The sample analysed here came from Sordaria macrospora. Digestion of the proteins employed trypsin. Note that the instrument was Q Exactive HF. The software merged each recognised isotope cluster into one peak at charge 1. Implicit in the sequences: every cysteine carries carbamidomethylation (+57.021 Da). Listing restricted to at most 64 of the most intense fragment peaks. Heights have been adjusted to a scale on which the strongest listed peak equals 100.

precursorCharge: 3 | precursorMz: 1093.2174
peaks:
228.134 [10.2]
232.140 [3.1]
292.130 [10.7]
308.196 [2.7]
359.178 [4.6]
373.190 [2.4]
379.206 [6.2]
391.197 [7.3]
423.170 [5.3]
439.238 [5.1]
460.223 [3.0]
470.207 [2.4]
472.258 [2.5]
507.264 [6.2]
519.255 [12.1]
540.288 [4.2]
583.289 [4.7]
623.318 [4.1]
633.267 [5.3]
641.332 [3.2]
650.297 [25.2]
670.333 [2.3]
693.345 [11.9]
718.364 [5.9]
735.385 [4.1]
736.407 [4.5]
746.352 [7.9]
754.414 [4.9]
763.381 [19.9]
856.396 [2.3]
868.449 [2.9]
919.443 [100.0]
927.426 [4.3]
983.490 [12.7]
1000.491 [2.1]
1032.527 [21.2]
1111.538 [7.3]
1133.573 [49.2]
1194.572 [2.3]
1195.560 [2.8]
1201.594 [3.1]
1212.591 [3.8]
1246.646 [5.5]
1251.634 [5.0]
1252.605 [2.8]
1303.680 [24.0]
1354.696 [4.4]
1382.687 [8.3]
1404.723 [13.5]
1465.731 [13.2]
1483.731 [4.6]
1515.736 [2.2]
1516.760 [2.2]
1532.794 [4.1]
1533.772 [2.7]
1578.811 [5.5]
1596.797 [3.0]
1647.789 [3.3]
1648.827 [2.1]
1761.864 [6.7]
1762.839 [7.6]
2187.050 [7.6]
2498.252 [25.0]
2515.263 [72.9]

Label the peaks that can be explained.
b2 at 228.134, y2 at 232.140, internal YQ at 292.130, internal LPP at 308.196, b3-H2O at 373.190, y3 at 379.206, b3 at 391.197, internal YQM at 423.170, internal MLPP at 439.238, y7^2 at 460.223, y4 at 507.264, b4 at 519.255, internal PPLMT at 540.288, b5-NH3 at 633.267, internal PPLMTT at 641.332, b5 at 650.297, y5 at 693.345, a6 at 735.385, b6-NH3 at 746.352, b6 at 763.381, y7 at 919.443, y8 at 1032.527, y9 at 1133.573, b10 at 1201.594, y10 at 1246.646, y11 at 1303.680, y12 at 1404.723, y13-NH3 at 1515.736, y13 at 1532.794, y14 at 1647.789, y15 at 1761.864, y22-NH3 at 2498.252, y22 at 2515.263

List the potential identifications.
NIYQMLPPLMTTINDQTGITLPEWQFGR [very high, 99%]

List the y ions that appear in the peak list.
y2, y3, y4, y5, y7, y8, y9, y10, y11, y12, y13, y14, y15 and y22.

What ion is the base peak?
m/z 919.443: y7, the last 7 residues (PEWQFGR), charge 1+.

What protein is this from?
Band 7 domain-containing protein (SMACR_07504, A0A8S8ZGI3), residues 520 to 547.